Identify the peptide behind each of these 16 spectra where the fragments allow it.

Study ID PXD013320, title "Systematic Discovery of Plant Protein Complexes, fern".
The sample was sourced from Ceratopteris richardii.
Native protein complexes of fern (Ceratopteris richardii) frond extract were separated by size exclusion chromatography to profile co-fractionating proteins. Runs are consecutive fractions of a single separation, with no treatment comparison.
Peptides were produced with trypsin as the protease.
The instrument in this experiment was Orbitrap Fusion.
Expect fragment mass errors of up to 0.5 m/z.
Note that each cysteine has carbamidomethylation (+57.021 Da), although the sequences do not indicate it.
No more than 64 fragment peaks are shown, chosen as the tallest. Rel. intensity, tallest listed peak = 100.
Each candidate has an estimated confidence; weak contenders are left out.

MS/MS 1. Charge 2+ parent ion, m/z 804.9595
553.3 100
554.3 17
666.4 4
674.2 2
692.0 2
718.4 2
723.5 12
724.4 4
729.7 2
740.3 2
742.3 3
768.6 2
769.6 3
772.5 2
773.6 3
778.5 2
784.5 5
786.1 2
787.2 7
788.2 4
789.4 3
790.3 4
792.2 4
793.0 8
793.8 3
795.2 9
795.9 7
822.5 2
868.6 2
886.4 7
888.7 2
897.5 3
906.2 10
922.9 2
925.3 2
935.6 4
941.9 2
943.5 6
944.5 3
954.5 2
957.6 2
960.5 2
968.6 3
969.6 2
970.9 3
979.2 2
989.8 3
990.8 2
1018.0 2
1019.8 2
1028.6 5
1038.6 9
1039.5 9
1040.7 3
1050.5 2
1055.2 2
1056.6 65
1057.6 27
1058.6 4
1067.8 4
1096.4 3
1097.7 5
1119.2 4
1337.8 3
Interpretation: LLGQFDLVGIPPSPR, probability 99%
Chemical formula: C75H121N19O20
Mass error: +0.6 ppm
Matched intensity: 62%
Bonds covered: 7 of 14
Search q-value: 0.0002
Taxon: Ceratopteris richardii
Measured neutral mass: 1607.904 Da
Stretches of unproven order: L1-F5, P11-S13, P14-R15
Interpreted peaks:
553.3 → y5
554.3 → y5 isotope
666.4 → y6
723.5 → y7
724.4 → y7 isotope
822.5 → y8
868.6 → b8-H2O
886.4 → b8
935.6 → y9
943.5 → b9
944.5 → b9 isotope
1028.6 → a10
1038.6 → b10-H2O
1050.5 → y10
1056.6 → b10
1057.6 → b10 isotope
1337.8 → b13

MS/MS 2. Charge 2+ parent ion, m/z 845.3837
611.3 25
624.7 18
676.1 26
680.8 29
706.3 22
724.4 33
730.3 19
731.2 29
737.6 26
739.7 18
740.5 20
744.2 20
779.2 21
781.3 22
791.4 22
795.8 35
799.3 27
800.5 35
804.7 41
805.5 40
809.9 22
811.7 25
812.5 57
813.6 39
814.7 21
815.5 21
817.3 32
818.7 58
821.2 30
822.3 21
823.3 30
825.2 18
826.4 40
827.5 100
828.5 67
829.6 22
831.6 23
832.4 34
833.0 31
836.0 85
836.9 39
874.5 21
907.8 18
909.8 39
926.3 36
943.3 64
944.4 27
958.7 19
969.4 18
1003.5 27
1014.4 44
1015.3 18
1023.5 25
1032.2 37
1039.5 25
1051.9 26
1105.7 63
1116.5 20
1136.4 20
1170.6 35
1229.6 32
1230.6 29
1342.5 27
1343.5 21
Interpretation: M(ox)SILNTAGSGMFSSDR, probability 90%
Chemical formula: C68H112N20O26S2
Mass error: +1.8 ppm
Matched intensity: 17%
Bonds covered: 6 of 15
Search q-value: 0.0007
Taxon: Ceratopteris richardii
Measured neutral mass: 1688.753 Da
Stretches of unproven order: M1-I3, N5-T6, G8-S9, G10-M11, F12-R16
Interpreted peaks:
611.3 → y5
730.3 → b7-NH3
781.3 → y7-H2O
799.3 → y7
943.3 → y9
944.4 → y9 isotope
1014.4 → y10
1015.3 → y10 isotope
1229.6 → y12
1230.6 → y12 isotope
1342.5 → y13
1343.5 → y13 isotope

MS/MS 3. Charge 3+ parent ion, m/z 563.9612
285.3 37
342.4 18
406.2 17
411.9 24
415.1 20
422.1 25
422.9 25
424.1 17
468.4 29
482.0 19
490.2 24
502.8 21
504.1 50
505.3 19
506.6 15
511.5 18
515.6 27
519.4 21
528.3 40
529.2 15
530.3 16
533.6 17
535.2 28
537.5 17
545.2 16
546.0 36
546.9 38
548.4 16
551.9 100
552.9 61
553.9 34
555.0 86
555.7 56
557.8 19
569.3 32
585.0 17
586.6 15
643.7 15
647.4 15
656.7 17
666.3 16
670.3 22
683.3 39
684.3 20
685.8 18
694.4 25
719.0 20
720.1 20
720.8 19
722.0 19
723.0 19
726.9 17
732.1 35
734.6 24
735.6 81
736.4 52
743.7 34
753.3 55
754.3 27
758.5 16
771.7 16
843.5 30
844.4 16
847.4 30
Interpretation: M(ox)KELESLCNPIIAR, probability 50%; else M(ox)KELESICNPIIAR, probability 50%
These differ only by I and L, which have the same mass.
Measured neutral mass: 1688.862 Da
Interpreted peaks for the leading candidate:
285.3 → y5^2+
422.1 → y7^2+
504.1 → b8^2+
569.3 → y5
647.4 → b5
666.3 → b11^2+ or y6-NH3
683.3 → y6
684.3 → y6 isotope
758.5 → b13^2+
843.5 → y7
844.4 → y7 isotope
847.4 → b7

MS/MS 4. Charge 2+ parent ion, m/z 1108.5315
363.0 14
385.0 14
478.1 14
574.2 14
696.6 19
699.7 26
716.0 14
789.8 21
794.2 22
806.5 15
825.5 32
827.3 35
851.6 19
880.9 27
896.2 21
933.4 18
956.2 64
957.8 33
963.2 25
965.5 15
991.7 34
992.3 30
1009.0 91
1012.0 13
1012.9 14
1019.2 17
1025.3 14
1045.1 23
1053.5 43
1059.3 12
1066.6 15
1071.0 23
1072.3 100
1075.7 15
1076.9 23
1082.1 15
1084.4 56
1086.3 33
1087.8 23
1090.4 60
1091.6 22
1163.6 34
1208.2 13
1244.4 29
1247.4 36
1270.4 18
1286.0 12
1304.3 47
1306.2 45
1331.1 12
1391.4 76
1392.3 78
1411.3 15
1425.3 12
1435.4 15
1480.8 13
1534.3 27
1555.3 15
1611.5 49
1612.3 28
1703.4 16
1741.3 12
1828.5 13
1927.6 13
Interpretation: SLSTSEGYSGYGAEQGEKPLR, probability 98%
Chemical formula: C94H146N26O36
Mass error: +4.1 ppm
Matched intensity: 29%
Bonds covered: 9 of 20
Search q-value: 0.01
Taxon: Ceratopteris richardii
Measured neutral mass: 2215.048 Da
Stretches of unproven order: S1-E6, G7-Y8, G12-A13, Q15-E17, P19-R21
Interpreted peaks:
385.0 → y3
806.5 → y15^2+
827.3 → y7
956.2 → y8
1084.4 → y10
1247.4 → y11
1304.3 → y12
1391.4 → y13
1392.3 → y13 isotope
1611.5 → y15
1612.3 → y15 isotope
1703.4 → b17

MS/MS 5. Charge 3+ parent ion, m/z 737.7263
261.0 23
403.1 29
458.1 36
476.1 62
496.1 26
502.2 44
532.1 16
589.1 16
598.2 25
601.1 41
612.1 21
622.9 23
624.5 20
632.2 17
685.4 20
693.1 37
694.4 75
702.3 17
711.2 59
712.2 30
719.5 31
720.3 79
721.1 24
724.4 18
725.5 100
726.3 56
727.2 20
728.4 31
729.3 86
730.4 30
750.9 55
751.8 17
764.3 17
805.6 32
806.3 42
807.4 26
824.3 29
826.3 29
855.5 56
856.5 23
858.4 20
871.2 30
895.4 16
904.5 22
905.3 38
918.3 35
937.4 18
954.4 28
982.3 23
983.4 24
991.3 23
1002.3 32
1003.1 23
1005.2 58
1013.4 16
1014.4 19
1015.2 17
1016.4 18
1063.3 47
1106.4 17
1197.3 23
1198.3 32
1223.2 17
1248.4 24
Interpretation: ALSSPAALIADNAGTEGAVVVER, probability 99%
Chemical formula: C94H159N27O34
Mass error: +1.3 ppm
Matched intensity: 36%
Bonds covered: 11 of 22
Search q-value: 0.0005
Taxon: Ceratopteris richardii
Measured neutral mass: 2210.157 Da
Stretches of unproven order: A1-L2, S3-L8, D11-A13, G14-T15, G17-A18, E22-R23
Interpreted peaks:
403.1 → y3
502.2 → y4
589.1 → b13-H2O^2+
598.2 → b7 or b13^2+
601.1 → y5 or y12^2+
694.4 → y14^2+
711.2 → b8
712.2 → b8 isotope
729.3 → y7
730.4 → y7 isotope
750.9 → y15^2+
805.6 → b18^2+
824.3 → b9
855.5 → b19^2+
858.4 → y8
895.4 → b10
905.3 → b20^2+
954.4 → b21^2+
1014.4 → y21^2+
1016.4 → y10

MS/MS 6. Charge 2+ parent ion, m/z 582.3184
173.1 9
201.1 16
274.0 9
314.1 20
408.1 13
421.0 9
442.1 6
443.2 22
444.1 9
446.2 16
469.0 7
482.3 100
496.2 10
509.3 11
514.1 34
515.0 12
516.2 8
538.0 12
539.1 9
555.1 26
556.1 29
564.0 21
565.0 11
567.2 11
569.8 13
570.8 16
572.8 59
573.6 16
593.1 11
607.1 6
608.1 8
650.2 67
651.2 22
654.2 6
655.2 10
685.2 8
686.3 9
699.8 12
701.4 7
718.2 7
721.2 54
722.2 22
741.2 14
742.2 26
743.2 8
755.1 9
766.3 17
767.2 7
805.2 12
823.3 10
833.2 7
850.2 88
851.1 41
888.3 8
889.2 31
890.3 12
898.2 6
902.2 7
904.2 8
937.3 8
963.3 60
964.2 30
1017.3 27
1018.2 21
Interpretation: SLIEAGFDAIK, probability 99%
Chemical formula: C53H86N12O17
Mass error: -1.0 ppm
Matched intensity: 57%
Bonds covered: 8 of 10
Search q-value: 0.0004
Taxon: Ceratopteris richardii
Measured neutral mass: 1162.622 Da
Stretches of unproven order: S1-L2, D8-A9
Interpreted peaks:
173.1 → a2
201.1 → b2
314.1 → b3
443.2 → b4
444.1 → b4 isotope
446.2 → y4
482.3 → y9^2+
496.2 → b5-H2O
514.1 → b5
515.0 → b5 isotope
593.1 → y5
650.2 → y6
651.2 → y6 isotope
718.2 → b7
721.2 → y7
722.2 → y7 isotope
850.2 → y8
851.1 → y8 isotope
904.2 → b9
963.3 → y9
964.2 → y9 isotope
1017.3 → b10
1018.2 → b10 isotope

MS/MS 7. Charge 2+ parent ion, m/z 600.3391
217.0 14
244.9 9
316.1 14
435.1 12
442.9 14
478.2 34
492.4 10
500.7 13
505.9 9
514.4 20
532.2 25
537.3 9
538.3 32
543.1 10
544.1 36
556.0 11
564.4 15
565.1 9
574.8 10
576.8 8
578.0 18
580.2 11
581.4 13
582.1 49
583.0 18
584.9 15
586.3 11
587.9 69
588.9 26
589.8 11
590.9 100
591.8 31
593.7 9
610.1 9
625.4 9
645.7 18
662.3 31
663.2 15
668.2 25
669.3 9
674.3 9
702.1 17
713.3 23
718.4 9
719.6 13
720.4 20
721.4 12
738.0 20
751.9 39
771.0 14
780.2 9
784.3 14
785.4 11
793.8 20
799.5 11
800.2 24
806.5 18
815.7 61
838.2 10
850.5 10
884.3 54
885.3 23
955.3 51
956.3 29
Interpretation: MIAPLVDELAK, probability 90%
Chemical formula: C54H94N12O16S
Mass error: +0.4 ppm
Matched intensity: 27%
Bonds covered: 4 of 10
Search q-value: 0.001
Measured neutral mass: 1198.664 Da
Stretches of unproven order: M1-I2, P4-L5, D7-K11
Interpreted peaks:
217.0 → a2
316.1 → b3
442.9 → y8^2+
478.2 → y9^2+
590.9 → precursor-H2O^2+
625.4 → b6
674.3 → y6
884.3 → y8
885.3 → y8 isotope
955.3 → y9
956.3 → y9 isotope

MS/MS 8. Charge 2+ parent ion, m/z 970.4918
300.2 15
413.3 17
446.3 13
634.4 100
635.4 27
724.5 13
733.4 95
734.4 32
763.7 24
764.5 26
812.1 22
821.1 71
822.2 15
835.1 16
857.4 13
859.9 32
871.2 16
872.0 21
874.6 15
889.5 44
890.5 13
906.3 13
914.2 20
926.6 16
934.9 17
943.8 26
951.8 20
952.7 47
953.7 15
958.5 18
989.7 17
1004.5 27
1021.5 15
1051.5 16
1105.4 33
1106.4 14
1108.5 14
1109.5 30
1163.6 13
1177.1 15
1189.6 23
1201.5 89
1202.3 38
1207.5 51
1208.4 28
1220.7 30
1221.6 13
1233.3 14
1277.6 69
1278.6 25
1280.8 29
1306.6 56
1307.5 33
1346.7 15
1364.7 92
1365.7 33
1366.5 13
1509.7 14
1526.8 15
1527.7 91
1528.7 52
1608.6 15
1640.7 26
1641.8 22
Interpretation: IWIYSGDTDGVVSTLGTR, probability 99%
Chemical formula: C86H134N22O29
Mass error: +0.2 ppm
Matched intensity: 63%
Bonds covered: 12 of 17
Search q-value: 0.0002
Taxon: Ceratopteris richardii
Measured neutral mass: 1938.969 Da
Stretches of unproven order: D7-T8, S13-T14, L15-R18
Interpreted peaks:
300.2 → b2
413.3 → b3
446.3 → y4
634.4 → y6
635.4 → y6 isotope
733.4 → y7
734.4 → y7 isotope
764.5 → y15^2+
812.1 → y16-H2O^2+
821.1 → y16^2+
889.5 → y9
890.5 → y9 isotope
914.2 → y17^2+
1004.5 → y10
1051.5 → b9
1108.5 → b10
1189.6 → b11-H2O
1207.5 → b11
1208.4 → b11 isotope
1220.7 → y12
1221.6 → y12 isotope
1277.6 → y13
1278.6 → y13 isotope
1306.6 → b12
1307.5 → b12 isotope
1364.7 → y14
1365.7 → y14 isotope
1509.7 → y15-H2O
1527.7 → y15
1528.7 → y15 isotope
1640.7 → y16
1641.8 → y16 isotope

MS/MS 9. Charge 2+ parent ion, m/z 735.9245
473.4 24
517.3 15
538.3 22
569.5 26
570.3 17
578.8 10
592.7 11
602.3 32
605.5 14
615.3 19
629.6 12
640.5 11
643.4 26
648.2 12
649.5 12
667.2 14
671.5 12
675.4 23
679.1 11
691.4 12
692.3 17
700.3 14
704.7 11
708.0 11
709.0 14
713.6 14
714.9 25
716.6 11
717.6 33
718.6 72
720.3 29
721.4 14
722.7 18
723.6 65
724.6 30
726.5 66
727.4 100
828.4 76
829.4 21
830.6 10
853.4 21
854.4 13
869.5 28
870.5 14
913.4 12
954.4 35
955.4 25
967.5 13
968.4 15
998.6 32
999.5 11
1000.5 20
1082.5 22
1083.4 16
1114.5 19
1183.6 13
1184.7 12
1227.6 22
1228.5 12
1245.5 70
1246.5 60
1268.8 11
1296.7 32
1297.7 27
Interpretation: ILLFRPEENALR, probability 99%
Chemical formula: C67H111N19O18
Mass error: -0.7 ppm
Matched intensity: 30%
Bonds covered: 5 of 11
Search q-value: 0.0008
Taxon: Ceratopteris richardii
Measured neutral mass: 1469.834 Da
Stretches of unproven order: I1-R5, P6-E7, N9-A10
Interpreted peaks:
473.4 → y4
602.3 → y5
643.4 → b5
726.5 → precursor-H2O^2+
828.4 → y7
829.4 → y7 isotope
869.5 → b7
870.5 → b7 isotope
967.5 → y8-NH3
998.6 → b8
999.5 → b8 isotope
1114.5 → y9-NH3
1183.6 → b10
1227.6 → y10-NH3
1228.5 → y10-NH3 isotope
1296.7 → b11
1297.7 → b11 isotope

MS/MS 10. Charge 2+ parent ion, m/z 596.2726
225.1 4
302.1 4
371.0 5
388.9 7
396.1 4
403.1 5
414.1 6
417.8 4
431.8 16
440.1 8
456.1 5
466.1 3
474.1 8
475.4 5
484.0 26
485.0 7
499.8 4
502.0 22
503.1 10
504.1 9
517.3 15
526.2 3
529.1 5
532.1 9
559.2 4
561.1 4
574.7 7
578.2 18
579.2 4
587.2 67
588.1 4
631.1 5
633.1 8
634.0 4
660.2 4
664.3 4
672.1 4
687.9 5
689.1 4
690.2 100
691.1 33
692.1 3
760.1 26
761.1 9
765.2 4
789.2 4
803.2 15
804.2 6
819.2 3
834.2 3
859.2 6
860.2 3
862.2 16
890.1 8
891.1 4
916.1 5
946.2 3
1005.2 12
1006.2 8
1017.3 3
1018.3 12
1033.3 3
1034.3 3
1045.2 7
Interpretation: ADDSIGEEVEK, probability 99%
Chemical formula: C48H78N12O23
Mass error: +0.3 ppm
Matched intensity: 56%
Bonds covered: 8 of 10
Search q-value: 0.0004
Taxon: Ceratopteris richardii
Measured neutral mass: 1190.531 Da
Stretches of unproven order: A1-D2, E8-V9
Interpreted peaks:
302.1 → b3
371.0 → b4-H2O
388.9 → b4
484.0 → b5-H2O
485.0 → b5-H2O isotope
502.0 → b5
504.1 → y4
559.2 → b6
587.2 → precursor-H2O^2+
633.1 → y5
634.0 → y5 isotope
660.2 → a7
672.1 → y6-H2O
690.2 → y6
691.1 → y6 isotope
803.2 → y7
804.2 → y7 isotope
916.1 → b9
1005.2 → y9
1006.2 → y9 isotope
1017.3 → a10
1045.2 → b10

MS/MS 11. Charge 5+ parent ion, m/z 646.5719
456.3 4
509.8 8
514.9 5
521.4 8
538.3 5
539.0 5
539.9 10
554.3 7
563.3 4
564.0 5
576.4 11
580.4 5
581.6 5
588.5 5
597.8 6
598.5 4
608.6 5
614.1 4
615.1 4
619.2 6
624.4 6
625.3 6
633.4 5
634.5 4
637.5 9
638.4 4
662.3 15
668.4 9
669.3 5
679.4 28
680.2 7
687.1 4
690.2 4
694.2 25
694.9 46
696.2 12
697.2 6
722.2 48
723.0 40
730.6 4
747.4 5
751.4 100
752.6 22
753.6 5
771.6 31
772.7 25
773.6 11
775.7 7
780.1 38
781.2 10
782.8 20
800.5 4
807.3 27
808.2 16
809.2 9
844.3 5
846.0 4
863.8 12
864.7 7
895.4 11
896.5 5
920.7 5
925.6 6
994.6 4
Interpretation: LDNLEATRPAIPVLLAVGAVHQHLIQNGLR, probability 90%
Chemical formula: C144H242N44O40
Mass error: -0.7 ppm
Matched intensity: 24%
Bonds covered: 8 of 29
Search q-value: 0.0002
Taxon: Ceratopteris richardii
Measured neutral mass: 3227.823 Da
Stretches of unproven order: L1-L4, E5-I11, P12-V13, G18-H21, Q22-R30
Interpreted peaks:
456.3 → b4
539.9 → y9^2+
576.4 → y16^3+
679.4 → y19^3+
696.2 → b13^2+
722.2 → y13^2+
771.6 → y14^2+
807.3 → y15^2+
863.8 → y16^2+
895.4 → b8-H2O

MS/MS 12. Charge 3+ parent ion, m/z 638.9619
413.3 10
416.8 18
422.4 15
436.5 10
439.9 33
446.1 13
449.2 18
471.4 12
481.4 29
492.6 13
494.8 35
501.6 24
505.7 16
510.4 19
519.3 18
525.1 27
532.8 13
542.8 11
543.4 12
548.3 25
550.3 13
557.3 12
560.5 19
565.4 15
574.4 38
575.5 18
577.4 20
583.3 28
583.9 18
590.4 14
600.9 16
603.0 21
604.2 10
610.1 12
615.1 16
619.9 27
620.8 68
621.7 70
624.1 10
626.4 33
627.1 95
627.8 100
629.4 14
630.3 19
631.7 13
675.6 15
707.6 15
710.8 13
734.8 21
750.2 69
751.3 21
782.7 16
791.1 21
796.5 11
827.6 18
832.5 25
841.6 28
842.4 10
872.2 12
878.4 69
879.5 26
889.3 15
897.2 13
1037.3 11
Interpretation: QKETSSTSGMQDSVNTSK, probability 99%
Chemical formula: C74H127N23O34S
Mass error: +0.1 ppm
Matched intensity: 36%
Bonds covered: 9 of 17
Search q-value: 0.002
Taxon: Ceratopteris richardii
Measured neutral mass: 1913.864 Da
Stretches of unproven order: Q1-S5, S8-M10, D12-S13, S17-K18
Interpreted peaks:
439.9 → y8^2+
449.2 → y4
519.3 → b10^2+
548.3 → y5
574.4 → b5
575.5 → b5 isotope
577.4 → y11^2+
583.3 → b11^2+
627.8 → y12^2+
750.2 → y7
751.3 → y7 isotope
791.1 → b15^2+
841.6 → b16^2+
878.4 → y8
879.5 → y8 isotope
1037.3 → b10

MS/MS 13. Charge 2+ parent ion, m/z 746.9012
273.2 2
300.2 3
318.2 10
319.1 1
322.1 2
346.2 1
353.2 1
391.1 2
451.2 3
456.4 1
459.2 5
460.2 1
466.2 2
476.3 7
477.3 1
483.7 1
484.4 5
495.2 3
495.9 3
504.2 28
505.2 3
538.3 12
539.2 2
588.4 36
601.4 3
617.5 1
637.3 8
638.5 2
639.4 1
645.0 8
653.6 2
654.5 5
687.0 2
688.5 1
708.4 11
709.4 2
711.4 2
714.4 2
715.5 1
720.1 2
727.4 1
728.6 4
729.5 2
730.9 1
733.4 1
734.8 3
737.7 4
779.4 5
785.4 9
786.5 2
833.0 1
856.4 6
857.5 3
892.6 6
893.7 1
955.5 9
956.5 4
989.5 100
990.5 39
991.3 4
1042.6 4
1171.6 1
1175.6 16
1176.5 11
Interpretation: GFIWPLAAVSEFR, probability 99%
Chemical formula: C73H105N17O17
Mass error: +0.3 ppm
Matched intensity: 84%
Bonds covered: 10 of 12
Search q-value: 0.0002
Measured neutral mass: 1491.788 Da
Stretches of unproven order: G1-F2, F12-R13
Interpreted peaks:
300.2 → b3-H2O
318.2 → b3
322.1 → y2
451.2 → y3
476.3 → a4
495.2 → y9^2+
504.2 → b4
505.2 → b4 isotope
538.3 → y4
539.2 → y4 isotope
588.4 → y10^2+
601.4 → b5
637.3 → y5
638.5 → y5 isotope
645.0 → y11^2+
708.4 → y6
709.4 → y6 isotope
714.4 → b6
779.4 → y7
785.4 → b7
786.5 → b7 isotope
856.4 → b8
857.5 → b8 isotope
892.6 → y8
893.7 → y8 isotope
955.5 → b9
956.5 → b9 isotope
989.5 → y9
990.5 → y9 isotope
1042.6 → b10
1171.6 → b11
1175.6 → y10
1176.5 → y10 isotope

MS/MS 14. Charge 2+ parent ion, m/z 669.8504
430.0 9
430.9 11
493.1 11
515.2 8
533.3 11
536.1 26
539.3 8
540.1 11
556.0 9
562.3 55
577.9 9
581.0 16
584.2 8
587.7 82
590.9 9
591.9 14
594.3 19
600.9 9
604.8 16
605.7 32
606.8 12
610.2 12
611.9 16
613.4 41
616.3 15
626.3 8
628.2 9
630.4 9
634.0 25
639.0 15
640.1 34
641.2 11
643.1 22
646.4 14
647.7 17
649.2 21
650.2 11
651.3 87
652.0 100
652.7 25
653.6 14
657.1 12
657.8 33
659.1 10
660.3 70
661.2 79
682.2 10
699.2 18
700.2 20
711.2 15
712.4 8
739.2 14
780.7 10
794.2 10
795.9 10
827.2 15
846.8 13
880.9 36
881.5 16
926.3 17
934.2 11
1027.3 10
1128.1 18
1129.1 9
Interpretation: LPTTVQYPYEK, probability 99%
Chemical formula: C63H95N13O19
Mass error: -0.4 ppm
Matched intensity: 19%
Bonds covered: 6 of 10
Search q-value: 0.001
Measured neutral mass: 1337.686 Da
Stretches of unproven order: P2-T3, P8-K11
Interpreted peaks:
536.1 → y4
613.4 → y10^2+
640.1 → b6
641.2 → b6 isotope
661.2 → precursor-H2O^2+
682.2 → y5-NH3
699.2 → y5
827.2 → y6
926.3 → y7
1027.3 → y8

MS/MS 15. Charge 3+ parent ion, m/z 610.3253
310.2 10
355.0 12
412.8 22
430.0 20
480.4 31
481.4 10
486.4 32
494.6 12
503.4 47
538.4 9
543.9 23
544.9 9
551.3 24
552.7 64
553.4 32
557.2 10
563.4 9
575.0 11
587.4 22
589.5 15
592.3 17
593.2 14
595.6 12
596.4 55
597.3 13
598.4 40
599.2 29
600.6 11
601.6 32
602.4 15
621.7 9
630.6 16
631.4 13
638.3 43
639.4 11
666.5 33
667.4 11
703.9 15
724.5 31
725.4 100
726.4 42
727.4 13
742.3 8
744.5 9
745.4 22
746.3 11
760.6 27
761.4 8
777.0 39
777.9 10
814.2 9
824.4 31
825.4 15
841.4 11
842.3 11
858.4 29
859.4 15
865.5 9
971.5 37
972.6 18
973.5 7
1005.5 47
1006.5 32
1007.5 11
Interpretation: ANGVQQFLFVSSAGIYK, probability 99%
Chemical formula: C85H129N21O24
Mass error: +1.2 ppm
Matched intensity: 63%
Bonds covered: 11 of 16
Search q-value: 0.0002
Taxon: Ceratopteris richardii
Measured neutral mass: 1827.954 Da
Stretches of unproven order: A1-V4, Y16-K17
Interpreted peaks:
310.2 → y2
412.8 → y8^2+
430.0 → b8^2+
480.4 → y4
481.4 → y4 isotope
486.4 → y9^2+
503.4 → b9^2+
551.3 → y5
552.7 → b10^2+
596.4 → b11^2+
598.4 → b6
638.3 → y6
639.4 → y6 isotope
666.5 → b13-H2O^2+
703.9 → b14^2+
725.4 → y7
726.4 → y7 isotope
744.5 → y13^2+
745.4 → b7
746.3 → b7 isotope
760.6 → b15^2+
824.4 → y8
825.4 → y8 isotope
858.4 → b8
859.4 → b8 isotope
971.5 → y9
972.6 → y9 isotope
1005.5 → b9
1006.5 → b9 isotope

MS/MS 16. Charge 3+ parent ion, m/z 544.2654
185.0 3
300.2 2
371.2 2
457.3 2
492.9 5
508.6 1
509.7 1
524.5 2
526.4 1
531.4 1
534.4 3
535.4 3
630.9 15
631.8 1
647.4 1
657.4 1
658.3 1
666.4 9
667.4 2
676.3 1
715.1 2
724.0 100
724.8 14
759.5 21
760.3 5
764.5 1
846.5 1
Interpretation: LADAYIATEAANHDR, probability 99%
Chemical formula: C69H107N21O25
Mass error: -0.2 ppm
Matched intensity: 78%
Bonds covered: 6 of 14
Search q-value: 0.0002
Taxon: Ceratopteris richardii
Measured neutral mass: 1629.774 Da
Stretches of unproven order: A7-R15
Interpreted peaks:
185.0 → b2
300.2 → b3
492.9 → y9^2+
534.4 → b5
630.9 → y11^2+
666.4 → y12^2+
724.0 → y13^2+
759.5 → y14^2+